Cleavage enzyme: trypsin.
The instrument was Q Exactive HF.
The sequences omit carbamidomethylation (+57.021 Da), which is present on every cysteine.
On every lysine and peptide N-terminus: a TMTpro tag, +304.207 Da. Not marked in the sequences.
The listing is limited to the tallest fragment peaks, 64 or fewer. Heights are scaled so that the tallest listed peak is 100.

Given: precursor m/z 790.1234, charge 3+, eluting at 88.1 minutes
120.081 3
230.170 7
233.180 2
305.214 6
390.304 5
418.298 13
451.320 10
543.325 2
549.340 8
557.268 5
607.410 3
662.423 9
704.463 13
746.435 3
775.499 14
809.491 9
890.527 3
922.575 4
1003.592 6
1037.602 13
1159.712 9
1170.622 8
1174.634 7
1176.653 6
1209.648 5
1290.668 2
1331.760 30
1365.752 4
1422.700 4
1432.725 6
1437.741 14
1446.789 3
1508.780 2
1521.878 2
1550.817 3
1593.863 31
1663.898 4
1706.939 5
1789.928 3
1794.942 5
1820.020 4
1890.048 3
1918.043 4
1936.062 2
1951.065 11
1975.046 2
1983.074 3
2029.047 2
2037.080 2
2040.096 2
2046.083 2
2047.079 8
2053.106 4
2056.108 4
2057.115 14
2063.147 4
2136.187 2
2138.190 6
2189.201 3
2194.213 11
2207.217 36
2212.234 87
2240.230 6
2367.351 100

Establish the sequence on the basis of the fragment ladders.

Given a precursor m/z of 790.1234 and a charge of 3+, the neutral mass equals 2367.348 Da.

y series from the C-terminal end, starting value H2O + H+ (19.018):
y1 451.320: +432.302 = K(+304.21)
y 607.410: +156.090 = a gap that fits R, or G + V (order open)
y 704.463: +97.053 = P
y 775.499: +71.036 = A
y 890.527: +115.028 = D
y 1159.712: +269.185 = a gap that fits L/I + R (order open)
y 1331.760: +172.048 = a gap that fits D + G (order open)
y 1446.789: +115.029 = D
y 1706.939: +260.150 = a gap that fits F + L/I (order open)
y 1820.020: +113.081 = L/I
y 1951.065: +131.045 = M
What is left from the last y ion to MH+: 417.29 = L/I with the terminal +304.21

Start at 1.007 (a proton) and follow the b series from the N-terminus:
b1 418.298: +417.291 = L/I with the terminal +304.21
b2 549.340: +131.042 = M
b3 662.423: +113.083 = L/I
b4 809.491: +147.068 = F
b5 922.575: +113.084 = L/I
b6 1037.602: +115.027 = D
b8 1209.648: +172.046 = a gap that fits D + G (order open)
b9 1365.752: +156.104 = R
b11 1593.863: +228.111 = a gap that fits D + L/I, or E + V, or M + P (order open)
b 1918.043: +324.180 = a stretch of undetermined residues
Remaining mass between the last b ion and MH+ - H2O: 432.30 = K(+304.21)

Across the two ladders, b 1365.752 to the complement of y 890.527: 113.08 = L/I

Result: LMLFLD[172.046]RLDAP[156.090]K, incomplete where a mass is shown. Leu and Ile weigh the same, so both are written L.

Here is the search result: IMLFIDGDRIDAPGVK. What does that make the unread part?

GD accounts for the 172.046 gap (calc. 172.048).
GV accounts for the 156.090 gap (calc. 156.090).
The peptide's calculated mass is 2367.348 Da.

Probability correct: 0.99
Ions assigned: y1 +K 451.320, y3 +GV 607.410, y4 +P 704.463, y5 +A 775.499, y6 +D 890.527, y8 +RI 1159.712, y10 +GD 1331.760, y11 +D 1446.789, y13 +FI 1706.939, y14 +L 1820.020, y15 +M 1951.065, b1 +I 418.298, b2 +M 549.340, b3 +L 662.423, b4 +F 809.491, b5 +I 922.575, b6 +D 1037.602, b8 +GD 1209.648, b9 +R 1365.752, b11 +ID 1593.863, b15 1918.043, a1 390.304, a15 1890.048, immonium F 120.081, cleaved tag 305.214